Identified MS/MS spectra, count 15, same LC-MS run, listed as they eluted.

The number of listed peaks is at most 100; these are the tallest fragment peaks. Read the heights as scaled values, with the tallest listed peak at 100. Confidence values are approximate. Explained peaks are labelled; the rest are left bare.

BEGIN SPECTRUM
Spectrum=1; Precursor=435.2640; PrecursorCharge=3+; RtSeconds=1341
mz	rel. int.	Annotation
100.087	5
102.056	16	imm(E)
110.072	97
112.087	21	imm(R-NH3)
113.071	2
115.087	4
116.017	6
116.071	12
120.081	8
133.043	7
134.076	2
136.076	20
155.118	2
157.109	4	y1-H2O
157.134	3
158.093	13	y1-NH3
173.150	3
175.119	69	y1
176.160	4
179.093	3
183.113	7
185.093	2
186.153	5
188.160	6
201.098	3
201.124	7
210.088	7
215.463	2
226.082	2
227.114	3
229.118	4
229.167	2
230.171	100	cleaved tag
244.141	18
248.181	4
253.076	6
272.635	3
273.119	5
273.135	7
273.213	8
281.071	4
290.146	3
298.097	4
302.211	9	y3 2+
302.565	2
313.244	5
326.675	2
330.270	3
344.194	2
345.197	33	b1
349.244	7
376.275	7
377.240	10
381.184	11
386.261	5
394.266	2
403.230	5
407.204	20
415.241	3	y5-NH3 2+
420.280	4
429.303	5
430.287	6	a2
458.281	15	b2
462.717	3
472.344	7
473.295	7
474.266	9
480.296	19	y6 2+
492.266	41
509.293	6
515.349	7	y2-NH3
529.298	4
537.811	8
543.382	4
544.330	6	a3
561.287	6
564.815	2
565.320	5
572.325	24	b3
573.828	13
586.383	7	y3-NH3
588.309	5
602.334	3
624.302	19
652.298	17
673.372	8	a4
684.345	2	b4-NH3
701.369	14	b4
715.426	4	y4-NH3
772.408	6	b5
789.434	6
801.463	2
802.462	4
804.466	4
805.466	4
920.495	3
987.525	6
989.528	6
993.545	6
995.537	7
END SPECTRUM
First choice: [TMT6plex]-DLNEAK[TMT6plex]R
How sure: fairly confident, 95%
Elemental formula: C50[13C]8H100N14[15N]2O17 | Order taken from the database: none

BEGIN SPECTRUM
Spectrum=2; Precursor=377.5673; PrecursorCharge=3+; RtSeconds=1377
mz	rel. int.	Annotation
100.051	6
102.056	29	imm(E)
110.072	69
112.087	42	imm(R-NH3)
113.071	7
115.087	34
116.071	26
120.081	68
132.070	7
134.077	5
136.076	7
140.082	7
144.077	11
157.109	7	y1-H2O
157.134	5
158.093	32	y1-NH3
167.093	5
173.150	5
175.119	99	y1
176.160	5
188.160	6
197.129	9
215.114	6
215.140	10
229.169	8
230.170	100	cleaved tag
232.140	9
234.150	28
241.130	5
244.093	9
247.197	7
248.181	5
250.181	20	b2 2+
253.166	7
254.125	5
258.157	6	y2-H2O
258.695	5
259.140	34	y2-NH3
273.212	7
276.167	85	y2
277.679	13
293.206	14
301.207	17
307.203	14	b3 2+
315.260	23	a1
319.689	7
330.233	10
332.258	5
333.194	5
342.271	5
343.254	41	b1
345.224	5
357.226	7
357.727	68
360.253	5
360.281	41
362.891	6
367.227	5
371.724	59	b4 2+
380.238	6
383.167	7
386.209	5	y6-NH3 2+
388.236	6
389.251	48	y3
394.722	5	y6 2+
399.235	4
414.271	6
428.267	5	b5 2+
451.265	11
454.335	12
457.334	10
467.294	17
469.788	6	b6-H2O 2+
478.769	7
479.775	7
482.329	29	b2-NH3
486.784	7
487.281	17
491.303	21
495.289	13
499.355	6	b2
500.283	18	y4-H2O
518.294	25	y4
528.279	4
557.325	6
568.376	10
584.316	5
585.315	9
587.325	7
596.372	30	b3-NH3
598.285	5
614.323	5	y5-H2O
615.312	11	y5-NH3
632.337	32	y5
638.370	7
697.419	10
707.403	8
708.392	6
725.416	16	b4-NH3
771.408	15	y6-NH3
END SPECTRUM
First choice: [TMT6plex]-LRNEITR
How sure: confident, 99%
Elemental formula: C45[13C]4H88N15[15N]O14 | Order taken from the database: none

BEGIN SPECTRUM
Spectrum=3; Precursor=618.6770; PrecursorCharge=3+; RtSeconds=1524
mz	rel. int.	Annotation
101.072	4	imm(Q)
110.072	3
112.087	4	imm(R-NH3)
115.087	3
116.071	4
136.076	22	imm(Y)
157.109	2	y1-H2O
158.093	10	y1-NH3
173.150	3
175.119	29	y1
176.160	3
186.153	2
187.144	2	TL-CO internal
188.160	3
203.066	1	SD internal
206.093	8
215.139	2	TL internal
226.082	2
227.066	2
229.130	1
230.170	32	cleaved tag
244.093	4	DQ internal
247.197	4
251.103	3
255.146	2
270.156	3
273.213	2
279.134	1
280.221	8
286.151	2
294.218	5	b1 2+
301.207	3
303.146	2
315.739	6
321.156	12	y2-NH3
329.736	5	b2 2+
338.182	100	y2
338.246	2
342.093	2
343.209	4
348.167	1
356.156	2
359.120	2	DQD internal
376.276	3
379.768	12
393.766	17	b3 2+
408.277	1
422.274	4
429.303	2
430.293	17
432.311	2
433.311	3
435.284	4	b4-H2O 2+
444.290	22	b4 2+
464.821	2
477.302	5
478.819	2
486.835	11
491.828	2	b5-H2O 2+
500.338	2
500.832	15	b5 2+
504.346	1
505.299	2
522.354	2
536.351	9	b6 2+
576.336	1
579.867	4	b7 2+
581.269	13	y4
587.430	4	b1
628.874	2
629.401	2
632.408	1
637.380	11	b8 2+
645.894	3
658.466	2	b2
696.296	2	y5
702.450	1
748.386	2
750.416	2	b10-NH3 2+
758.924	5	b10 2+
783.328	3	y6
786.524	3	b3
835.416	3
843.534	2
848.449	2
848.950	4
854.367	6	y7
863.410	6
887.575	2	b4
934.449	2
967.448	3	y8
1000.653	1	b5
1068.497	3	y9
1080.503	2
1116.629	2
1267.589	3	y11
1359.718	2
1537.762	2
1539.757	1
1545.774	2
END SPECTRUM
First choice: [TMT6plex]-K[TMT6plex]AQTLASDQDYR
How sure: confident, 99%
Elemental formula: C74[13C]8H134N20[15N]2O26 | Order taken from the database: Q9-D10

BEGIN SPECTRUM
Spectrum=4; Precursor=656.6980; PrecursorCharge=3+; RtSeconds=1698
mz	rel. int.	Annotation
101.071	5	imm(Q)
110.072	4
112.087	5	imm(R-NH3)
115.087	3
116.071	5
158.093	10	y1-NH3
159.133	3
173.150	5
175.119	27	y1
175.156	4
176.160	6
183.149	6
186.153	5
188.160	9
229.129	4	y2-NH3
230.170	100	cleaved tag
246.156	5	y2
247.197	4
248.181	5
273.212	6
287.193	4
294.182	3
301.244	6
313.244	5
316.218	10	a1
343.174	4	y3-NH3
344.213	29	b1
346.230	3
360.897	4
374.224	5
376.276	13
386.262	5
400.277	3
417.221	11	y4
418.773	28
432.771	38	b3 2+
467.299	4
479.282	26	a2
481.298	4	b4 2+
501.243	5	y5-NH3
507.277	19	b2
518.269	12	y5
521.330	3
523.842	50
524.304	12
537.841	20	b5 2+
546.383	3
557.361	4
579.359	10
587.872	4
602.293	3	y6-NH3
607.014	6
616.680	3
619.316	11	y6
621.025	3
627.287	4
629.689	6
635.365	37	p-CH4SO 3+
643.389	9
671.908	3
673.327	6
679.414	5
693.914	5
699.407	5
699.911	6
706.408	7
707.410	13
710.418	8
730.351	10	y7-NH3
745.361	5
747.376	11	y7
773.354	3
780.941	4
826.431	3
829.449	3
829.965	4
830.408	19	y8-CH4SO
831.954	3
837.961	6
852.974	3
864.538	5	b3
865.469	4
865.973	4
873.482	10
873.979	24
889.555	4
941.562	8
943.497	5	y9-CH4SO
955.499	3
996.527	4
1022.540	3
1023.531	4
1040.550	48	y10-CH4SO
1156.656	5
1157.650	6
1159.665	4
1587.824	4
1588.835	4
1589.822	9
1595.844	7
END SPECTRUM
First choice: [TMT6plex]-NYK[TMT6plex]PIM[Oxidation]QTTGNAR
How sure: confident, 99%
Elemental formula: C79[13C]8H144N22[15N]2O25S | Order taken from the database: G10-N11

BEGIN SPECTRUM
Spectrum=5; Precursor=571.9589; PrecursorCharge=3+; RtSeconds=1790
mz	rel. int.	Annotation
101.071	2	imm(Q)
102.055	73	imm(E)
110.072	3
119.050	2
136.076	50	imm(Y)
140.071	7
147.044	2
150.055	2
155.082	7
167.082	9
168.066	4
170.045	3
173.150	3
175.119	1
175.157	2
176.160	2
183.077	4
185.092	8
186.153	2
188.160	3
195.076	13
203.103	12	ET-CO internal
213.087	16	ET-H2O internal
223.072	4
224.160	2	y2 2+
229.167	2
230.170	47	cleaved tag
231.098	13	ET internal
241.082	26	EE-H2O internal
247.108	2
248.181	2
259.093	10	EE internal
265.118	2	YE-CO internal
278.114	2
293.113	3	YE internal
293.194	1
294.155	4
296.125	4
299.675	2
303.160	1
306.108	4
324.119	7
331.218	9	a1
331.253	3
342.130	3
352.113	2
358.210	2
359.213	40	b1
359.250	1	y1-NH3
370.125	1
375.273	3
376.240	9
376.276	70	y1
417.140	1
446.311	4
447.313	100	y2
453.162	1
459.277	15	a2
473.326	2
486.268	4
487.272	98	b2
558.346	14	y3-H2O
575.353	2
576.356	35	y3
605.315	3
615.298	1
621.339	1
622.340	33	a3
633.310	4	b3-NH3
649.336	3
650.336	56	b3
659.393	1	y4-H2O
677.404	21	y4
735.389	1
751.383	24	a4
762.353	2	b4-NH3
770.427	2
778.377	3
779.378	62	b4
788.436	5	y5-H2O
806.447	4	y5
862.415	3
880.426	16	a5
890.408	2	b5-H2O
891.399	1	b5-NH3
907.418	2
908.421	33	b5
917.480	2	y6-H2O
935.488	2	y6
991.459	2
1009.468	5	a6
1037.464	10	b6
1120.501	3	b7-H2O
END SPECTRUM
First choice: [TMT6plex]-EQYEEETEAK[TMT6plex]
How sure: confident, 99%
Elemental formula: C68[13C]8H118N14[15N]2O28 | Order taken from the database: none

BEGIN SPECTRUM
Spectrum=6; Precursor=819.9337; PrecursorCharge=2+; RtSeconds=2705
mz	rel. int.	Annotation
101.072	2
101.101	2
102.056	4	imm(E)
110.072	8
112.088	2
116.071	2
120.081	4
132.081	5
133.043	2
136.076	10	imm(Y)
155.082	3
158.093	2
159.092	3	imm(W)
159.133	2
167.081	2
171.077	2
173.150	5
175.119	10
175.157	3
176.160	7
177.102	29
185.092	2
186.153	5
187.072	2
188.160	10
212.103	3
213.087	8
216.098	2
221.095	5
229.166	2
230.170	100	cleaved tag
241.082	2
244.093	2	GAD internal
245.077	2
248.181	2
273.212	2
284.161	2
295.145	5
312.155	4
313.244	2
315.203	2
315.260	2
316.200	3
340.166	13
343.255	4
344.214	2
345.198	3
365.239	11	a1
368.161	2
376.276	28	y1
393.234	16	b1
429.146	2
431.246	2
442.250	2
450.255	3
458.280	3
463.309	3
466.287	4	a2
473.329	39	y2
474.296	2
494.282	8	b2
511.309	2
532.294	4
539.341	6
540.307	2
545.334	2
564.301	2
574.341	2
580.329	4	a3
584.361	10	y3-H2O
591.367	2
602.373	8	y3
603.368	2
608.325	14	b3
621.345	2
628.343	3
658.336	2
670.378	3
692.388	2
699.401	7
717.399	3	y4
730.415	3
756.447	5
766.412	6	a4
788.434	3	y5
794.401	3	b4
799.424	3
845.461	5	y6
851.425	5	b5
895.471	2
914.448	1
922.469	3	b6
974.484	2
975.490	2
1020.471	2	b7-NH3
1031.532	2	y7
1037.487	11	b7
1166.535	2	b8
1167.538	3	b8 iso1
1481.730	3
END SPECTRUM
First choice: [TMT6plex]-YTNWGADEPK[TMT6plex]
How sure: confident, 99%
Elemental formula: C69[13C]8H113N15[15N]2O22 | Order taken from the database: none

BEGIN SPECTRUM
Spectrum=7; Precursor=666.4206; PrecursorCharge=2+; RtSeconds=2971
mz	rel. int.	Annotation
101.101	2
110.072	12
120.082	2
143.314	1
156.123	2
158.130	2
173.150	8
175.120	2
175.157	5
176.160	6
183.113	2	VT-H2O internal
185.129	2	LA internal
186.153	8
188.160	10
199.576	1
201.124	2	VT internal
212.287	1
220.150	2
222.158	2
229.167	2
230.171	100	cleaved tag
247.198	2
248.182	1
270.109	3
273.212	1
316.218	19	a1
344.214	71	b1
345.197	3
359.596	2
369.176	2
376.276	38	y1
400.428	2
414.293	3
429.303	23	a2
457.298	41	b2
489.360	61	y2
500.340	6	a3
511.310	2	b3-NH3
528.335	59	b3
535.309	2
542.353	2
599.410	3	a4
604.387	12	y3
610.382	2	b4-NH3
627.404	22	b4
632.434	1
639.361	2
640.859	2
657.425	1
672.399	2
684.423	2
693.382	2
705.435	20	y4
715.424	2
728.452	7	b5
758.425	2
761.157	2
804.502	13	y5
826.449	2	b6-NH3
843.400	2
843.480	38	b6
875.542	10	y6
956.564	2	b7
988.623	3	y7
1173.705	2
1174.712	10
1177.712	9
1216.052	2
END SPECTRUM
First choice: [TMT6plex]-NLAVTDIK[TMT6plex]
How sure: confident, 99%
Elemental formula: C54[13C]8H108N12[15N]2O17 | Order taken from the database: none

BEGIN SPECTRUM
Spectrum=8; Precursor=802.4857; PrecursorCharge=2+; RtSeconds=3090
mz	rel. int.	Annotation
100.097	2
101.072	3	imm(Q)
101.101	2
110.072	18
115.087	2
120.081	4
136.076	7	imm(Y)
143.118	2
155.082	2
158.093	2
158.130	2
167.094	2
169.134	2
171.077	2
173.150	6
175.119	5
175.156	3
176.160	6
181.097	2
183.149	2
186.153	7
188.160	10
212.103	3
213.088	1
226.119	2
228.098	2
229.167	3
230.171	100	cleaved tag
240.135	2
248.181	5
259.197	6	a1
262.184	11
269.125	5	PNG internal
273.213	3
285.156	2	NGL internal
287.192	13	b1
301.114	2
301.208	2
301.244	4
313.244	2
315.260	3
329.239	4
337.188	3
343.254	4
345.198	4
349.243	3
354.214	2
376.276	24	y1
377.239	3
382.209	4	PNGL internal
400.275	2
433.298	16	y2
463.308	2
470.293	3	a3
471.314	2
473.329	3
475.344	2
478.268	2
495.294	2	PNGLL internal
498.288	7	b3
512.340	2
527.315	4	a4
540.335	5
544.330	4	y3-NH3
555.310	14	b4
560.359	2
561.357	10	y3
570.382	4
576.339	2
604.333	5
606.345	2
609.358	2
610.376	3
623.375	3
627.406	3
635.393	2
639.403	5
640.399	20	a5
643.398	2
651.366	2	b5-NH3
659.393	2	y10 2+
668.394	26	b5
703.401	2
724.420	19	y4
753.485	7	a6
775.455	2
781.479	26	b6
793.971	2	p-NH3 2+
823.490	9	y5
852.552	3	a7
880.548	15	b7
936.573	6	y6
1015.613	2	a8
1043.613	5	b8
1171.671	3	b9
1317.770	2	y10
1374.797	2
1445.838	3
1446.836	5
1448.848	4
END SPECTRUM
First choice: [TMT6plex]-GPNGLLVYQGK[TMT6plex]
How sure: confident, 99%
Elemental formula: C68[13C]8H124N16[15N]2O19 | Order taken from the database: P2-N3

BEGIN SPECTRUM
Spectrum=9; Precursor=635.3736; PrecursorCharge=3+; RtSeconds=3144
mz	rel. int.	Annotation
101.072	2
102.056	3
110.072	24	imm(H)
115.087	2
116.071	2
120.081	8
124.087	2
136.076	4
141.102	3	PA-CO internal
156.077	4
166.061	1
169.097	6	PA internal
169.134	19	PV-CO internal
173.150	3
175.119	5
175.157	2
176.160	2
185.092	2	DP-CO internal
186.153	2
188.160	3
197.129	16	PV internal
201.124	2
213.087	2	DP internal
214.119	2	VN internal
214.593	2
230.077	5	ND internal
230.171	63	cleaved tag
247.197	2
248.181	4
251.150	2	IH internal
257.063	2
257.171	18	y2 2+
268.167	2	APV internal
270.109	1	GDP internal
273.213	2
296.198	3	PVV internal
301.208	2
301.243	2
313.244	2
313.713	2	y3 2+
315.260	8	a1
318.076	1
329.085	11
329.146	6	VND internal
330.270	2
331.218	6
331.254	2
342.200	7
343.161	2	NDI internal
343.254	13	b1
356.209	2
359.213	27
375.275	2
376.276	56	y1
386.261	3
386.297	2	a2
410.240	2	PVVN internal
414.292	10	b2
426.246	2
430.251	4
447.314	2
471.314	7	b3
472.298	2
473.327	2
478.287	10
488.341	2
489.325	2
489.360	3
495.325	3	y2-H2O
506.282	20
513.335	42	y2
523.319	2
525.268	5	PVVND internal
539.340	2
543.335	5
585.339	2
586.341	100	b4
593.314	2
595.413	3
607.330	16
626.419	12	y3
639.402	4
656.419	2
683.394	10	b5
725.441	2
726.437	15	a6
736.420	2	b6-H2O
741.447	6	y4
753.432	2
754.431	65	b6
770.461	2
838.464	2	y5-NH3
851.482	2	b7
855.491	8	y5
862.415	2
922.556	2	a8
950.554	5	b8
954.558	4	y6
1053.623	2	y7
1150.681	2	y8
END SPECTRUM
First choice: [TMT6plex]-LAGDPAPVVNDIHK[TMT6plex]
How sure: confident, 99%
Elemental formula: C80[13C]8H144N20[15N]2O24 | Order taken from the database: none

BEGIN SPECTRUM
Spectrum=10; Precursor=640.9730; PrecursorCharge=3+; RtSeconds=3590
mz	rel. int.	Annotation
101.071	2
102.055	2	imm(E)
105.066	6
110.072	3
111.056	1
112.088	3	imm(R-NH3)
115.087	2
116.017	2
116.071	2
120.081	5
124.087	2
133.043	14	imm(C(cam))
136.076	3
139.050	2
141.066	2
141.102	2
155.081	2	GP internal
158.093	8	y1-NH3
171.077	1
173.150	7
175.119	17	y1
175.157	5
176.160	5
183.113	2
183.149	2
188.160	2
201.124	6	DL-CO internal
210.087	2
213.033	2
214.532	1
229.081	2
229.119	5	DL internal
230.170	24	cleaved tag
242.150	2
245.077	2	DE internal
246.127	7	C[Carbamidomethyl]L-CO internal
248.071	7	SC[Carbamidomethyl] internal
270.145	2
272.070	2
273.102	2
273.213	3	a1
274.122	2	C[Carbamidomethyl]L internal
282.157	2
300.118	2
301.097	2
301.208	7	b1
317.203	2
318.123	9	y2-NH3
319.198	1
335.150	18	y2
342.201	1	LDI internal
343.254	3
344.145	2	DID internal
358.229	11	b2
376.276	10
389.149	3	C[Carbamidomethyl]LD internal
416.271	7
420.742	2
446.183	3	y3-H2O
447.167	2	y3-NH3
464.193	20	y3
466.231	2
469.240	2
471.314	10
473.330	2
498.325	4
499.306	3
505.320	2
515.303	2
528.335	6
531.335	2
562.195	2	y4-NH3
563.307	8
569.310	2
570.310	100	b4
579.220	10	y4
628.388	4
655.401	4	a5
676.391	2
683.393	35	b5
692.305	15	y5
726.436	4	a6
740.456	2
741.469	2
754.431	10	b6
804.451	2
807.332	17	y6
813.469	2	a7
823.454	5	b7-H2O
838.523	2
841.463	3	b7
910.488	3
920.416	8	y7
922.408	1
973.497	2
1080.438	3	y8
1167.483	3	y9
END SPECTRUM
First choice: [TMT6plex]-AGPDLASC[Carbamidomethyl]LDIDEC[Carbamidomethyl]R
How sure: confident, 99%
Elemental formula: C75[13C]4H130N21[15N]O29S2 | Order taken from the database: P3-D4

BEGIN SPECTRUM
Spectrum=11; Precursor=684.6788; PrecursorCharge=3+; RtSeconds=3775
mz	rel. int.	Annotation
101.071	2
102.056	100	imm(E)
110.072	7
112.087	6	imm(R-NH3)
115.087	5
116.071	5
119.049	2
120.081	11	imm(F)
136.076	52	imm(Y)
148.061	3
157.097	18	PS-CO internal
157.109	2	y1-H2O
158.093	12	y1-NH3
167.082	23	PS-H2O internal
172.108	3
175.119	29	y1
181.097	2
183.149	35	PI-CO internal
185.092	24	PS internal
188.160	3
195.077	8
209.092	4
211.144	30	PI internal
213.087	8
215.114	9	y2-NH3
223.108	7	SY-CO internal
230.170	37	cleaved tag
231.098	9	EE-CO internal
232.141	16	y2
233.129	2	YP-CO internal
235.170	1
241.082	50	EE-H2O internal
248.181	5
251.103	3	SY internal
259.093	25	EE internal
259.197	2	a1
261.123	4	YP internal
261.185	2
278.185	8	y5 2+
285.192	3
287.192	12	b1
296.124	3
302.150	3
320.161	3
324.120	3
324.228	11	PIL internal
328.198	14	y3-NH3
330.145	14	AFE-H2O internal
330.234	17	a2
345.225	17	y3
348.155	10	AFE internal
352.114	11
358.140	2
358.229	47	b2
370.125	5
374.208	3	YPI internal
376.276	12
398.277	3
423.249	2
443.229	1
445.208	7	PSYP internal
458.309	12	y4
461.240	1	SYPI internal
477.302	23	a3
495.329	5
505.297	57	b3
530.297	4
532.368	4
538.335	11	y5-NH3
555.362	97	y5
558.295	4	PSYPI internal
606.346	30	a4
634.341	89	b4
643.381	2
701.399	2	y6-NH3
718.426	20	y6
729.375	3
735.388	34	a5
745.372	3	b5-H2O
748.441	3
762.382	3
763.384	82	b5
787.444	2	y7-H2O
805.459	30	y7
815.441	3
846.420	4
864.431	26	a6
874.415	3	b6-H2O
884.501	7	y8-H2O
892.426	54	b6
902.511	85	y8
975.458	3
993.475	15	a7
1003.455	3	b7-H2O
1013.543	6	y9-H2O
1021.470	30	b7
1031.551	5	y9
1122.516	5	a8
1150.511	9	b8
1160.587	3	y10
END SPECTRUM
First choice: [TMT6plex]-GAFEEEEEPSYPILGR
How sure: confident, 99%
Elemental formula: C89[13C]4H139N20[15N]O31 | Order taken from the database: none

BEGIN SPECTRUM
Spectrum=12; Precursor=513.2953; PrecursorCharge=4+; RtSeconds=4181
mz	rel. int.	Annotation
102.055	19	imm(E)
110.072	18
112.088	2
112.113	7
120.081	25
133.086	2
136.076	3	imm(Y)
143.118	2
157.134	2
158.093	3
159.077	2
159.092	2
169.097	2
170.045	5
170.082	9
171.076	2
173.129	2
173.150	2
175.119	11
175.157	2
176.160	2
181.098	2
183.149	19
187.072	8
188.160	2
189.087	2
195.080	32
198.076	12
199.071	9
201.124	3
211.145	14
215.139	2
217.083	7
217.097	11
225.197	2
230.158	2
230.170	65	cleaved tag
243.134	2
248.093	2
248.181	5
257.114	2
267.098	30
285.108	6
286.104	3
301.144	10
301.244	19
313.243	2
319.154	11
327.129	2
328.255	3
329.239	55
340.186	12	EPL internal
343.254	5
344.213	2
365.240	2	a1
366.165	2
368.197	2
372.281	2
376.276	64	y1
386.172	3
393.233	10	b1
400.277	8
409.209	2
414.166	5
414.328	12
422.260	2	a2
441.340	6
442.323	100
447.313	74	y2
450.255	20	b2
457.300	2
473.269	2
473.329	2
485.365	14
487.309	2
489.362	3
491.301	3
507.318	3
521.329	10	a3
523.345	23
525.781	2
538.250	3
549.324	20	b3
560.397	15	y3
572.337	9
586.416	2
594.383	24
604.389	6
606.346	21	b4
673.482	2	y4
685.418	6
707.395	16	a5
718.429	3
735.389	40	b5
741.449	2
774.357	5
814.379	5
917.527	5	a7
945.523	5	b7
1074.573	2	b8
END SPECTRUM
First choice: [TMT6plex]-YGVGEPLESESLIAK[TMT6plex]
How sure: confident, 99%
Elemental formula: C87[13C]8H154N18[15N]2O29 | Order taken from the database: P6-L7, S9-S11

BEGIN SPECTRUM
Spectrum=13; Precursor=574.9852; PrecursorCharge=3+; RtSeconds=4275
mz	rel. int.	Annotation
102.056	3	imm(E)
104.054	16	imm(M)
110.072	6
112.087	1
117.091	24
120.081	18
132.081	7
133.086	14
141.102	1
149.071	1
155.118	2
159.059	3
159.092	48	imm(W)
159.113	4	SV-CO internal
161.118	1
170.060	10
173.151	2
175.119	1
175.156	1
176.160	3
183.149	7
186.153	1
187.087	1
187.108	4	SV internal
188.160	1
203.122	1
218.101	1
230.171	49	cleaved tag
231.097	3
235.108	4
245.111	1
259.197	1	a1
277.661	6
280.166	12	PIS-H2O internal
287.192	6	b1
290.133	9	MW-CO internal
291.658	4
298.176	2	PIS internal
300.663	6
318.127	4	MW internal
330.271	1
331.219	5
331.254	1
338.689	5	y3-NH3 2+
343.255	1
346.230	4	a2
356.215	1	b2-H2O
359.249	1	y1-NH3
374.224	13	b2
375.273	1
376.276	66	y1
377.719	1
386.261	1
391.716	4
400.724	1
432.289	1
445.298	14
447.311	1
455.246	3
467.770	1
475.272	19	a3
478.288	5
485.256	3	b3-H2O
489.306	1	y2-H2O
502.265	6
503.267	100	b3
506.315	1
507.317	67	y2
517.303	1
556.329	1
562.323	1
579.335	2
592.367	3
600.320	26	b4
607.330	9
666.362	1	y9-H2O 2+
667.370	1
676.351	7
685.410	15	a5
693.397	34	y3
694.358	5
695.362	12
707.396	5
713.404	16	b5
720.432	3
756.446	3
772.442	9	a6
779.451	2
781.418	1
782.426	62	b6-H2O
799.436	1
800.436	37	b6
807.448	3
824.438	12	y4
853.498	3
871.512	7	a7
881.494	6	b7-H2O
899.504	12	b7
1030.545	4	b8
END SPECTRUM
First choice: [TMT6plex]-GSEPISVMWMK[TMT6plex]
How sure: confident, 99%
Elemental formula: C72[13C]8H129N15[15N]2O20S2 | Order taken from the database: none

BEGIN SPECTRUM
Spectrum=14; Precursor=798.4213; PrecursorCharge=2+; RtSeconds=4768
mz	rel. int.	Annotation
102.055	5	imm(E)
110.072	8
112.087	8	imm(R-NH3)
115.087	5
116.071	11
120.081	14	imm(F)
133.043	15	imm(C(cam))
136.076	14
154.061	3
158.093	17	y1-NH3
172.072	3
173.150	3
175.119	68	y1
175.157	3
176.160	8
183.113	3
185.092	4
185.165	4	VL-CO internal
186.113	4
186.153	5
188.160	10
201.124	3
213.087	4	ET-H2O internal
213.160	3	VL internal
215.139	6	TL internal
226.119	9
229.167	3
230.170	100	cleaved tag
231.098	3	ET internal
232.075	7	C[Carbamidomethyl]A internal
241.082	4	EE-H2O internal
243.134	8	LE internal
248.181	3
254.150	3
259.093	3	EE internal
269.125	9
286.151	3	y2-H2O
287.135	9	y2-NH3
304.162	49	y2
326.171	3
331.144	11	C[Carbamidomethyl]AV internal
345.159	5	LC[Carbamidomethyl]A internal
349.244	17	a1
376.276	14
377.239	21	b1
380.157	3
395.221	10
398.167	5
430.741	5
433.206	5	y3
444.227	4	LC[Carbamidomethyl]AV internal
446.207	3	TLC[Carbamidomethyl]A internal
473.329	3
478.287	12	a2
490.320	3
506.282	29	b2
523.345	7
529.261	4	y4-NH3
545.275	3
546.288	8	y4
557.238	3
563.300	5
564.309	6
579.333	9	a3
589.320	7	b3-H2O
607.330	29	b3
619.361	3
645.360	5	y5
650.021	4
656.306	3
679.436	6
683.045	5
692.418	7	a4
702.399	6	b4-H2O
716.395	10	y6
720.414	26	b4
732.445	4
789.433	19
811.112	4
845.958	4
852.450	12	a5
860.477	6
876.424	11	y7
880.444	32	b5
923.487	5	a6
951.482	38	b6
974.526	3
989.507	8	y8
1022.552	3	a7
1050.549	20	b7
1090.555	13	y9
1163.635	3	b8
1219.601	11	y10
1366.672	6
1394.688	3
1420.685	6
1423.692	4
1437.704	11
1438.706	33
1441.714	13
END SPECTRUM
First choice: [TMT6plex]-FETLC[Carbamidomethyl]AVLEER
How sure: confident, 99%
Elemental formula: C67[13C]4H115N16[15N]O22S | Order taken from the database: none

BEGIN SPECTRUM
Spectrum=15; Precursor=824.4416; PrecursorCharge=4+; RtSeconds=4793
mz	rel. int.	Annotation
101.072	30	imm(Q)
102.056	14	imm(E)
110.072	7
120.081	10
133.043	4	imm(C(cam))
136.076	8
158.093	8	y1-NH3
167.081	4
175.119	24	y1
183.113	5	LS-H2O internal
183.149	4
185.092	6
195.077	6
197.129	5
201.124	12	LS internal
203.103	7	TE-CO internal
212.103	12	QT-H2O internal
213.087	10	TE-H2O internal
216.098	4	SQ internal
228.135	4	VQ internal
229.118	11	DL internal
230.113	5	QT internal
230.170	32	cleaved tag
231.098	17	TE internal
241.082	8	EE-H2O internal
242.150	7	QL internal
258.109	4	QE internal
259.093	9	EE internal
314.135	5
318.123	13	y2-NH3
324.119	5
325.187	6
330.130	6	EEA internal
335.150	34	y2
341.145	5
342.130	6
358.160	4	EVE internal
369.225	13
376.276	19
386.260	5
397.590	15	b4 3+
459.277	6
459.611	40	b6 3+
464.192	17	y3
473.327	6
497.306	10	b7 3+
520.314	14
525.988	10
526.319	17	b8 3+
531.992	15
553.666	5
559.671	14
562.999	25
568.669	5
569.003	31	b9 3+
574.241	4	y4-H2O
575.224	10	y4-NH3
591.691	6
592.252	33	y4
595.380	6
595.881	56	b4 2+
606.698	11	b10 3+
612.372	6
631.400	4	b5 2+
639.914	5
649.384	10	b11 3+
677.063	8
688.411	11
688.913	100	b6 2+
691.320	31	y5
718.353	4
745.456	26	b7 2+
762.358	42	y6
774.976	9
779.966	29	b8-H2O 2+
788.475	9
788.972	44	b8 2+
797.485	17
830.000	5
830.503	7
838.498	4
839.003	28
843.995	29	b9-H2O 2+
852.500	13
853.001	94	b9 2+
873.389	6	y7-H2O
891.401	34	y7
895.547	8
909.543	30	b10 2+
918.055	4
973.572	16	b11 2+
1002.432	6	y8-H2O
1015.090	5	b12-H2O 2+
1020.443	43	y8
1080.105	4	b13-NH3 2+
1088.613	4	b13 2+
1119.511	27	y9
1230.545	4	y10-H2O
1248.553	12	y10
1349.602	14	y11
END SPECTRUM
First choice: [TMT6plex]-K[TMT6plex]K[TMT6plex]MDADLSQLQTEVEEAVQEC[Carbamidomethyl]R
How sure: confident, 99%
Elemental formula: C130[13C]12H239N34[15N]3O47S2 | Order taken from the database: K1-D4

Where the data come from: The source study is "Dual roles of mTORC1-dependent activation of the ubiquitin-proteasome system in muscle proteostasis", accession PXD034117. The biological material was derived from Mus musculus. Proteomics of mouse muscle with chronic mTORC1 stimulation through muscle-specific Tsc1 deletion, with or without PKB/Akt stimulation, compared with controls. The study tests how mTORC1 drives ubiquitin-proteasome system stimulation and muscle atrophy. The sample: material: skeletal muscle. Proteins were proteolysed with trypsin. Source instrument: Q Exactive HF.